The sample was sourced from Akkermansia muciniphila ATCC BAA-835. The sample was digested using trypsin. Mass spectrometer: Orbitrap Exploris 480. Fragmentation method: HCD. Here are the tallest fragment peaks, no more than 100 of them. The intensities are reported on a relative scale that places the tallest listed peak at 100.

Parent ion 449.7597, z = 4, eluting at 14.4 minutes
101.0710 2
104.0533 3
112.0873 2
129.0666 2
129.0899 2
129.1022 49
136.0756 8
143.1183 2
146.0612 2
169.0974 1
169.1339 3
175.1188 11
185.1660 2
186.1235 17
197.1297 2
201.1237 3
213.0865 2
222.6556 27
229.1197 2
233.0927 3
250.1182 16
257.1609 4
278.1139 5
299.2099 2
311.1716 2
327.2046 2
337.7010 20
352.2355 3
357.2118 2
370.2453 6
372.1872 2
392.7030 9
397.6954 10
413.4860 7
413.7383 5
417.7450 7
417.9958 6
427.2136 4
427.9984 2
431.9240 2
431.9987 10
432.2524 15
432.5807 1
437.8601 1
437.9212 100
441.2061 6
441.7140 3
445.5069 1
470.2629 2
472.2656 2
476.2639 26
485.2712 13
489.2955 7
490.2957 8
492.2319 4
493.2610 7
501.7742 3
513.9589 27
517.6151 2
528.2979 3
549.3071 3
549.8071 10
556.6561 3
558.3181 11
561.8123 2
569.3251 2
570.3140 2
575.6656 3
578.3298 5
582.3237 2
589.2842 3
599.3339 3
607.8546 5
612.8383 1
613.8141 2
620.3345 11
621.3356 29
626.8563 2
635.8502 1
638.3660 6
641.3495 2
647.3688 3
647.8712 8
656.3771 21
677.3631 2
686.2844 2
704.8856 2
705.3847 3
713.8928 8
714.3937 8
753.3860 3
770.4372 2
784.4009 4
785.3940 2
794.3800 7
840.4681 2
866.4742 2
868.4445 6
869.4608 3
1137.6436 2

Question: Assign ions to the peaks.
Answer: 175.1188 = y1; 222.6556 = y3++; 337.7010 = y5++; 501.7742 = y8++; 558.3181 = y9++; 607.8546 = y10++; 656.3771 = y11++; 437.9212 = y11+++; 713.8928 = y12++; 476.2639 = y12+++; 770.4372 = y13++; 513.9589 = y13+++; 556.6561 = y14+++; 417.7450 = y14++++; 575.6656 = y15+++; 431.9987 = y15++++; 129.0666 = b2; 257.1609 = b3; 370.2453 = b4; 485.2712 = b5; 582.3237 = b6; 561.8123 = b11++; 493.2610 = y8-NH3++; 549.3071 = y9-H2O++; 549.8071 = y9-NH3++; 599.3339 = y10-NH3++; 647.3688 = y11-H2O++; 647.8712 = y11-NH3++; 704.8856 = y12-H2O++; 705.3847 = y12-NH3++; 352.2355 = b4-H2O; 101.0710 = a2; 445.5069 = precursor-NH3++++; 169.1339 = int PV-CO; 186.1235 = int GK; 197.1297 = int PV; 201.1237 = int ID-CO; 213.0865 = int DP; 229.1197 = int ID; 299.2099 = int GKI; 357.2118 = int KID; 638.3660 = int PVIGRD; 112.0873 = R-NH3 immonium; 417.9958 = y14++++ 13C; 432.2524 = y15++++ 13C; 714.3937 = y12++ 13C

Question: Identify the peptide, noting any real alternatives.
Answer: AGKIDPVIGRDTEIRR
Estimated confidence: firm
Could also be: nothing close